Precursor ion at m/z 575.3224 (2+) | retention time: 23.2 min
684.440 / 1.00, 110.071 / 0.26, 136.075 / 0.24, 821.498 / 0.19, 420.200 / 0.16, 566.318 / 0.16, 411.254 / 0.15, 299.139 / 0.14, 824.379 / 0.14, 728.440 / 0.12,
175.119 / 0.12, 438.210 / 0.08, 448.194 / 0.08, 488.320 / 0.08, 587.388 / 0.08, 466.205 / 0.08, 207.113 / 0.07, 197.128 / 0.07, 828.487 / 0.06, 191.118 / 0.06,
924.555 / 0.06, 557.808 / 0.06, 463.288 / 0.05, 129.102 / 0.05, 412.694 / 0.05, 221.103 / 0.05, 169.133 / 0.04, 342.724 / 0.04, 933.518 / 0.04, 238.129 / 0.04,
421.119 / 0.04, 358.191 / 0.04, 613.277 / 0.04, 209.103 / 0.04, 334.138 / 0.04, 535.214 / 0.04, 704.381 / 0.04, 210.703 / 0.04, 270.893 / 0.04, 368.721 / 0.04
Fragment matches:
- 175.119: y1 +R
- 488.320: y4 +SIL
- 587.388: y5 +V
- 684.440: y6 +P
- 342.724: y6++
- 821.498: y7 +H
- 411.254: y7++
- 466.205: b4
- 448.194: b4-H2O
- 438.210: a4
- 566.318: precursor-H2O++
- 169.133: PV-CO internal
- 197.128: PV internal
- 110.071: immonium H
Putative IDs:
#1 EAQHPVSILR: 0.99
Chemical formula: C50H84N16O15 | Theoretical neutral mass: 1148.6302 Da | Precursor error: +0.0 ppm | Explained intensity: 57% | Bond coverage: 5 of 9 | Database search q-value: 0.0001 | Protein: D-lactate dehydrogenase (Cytochrome) (Fjoh_2129, A5FI06) | Organism: Flavobacterium johnsoniae

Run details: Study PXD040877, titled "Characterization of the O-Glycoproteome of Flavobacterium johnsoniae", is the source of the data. Source species: Flavobacterium johnsoniae UW101. Sample details: strain: UW101; extract: SDS-PAGE gel bands, trypsin digest. Protease for the digest: trypsin. The instrument in this experiment was Orbitrap Fusion Lumos.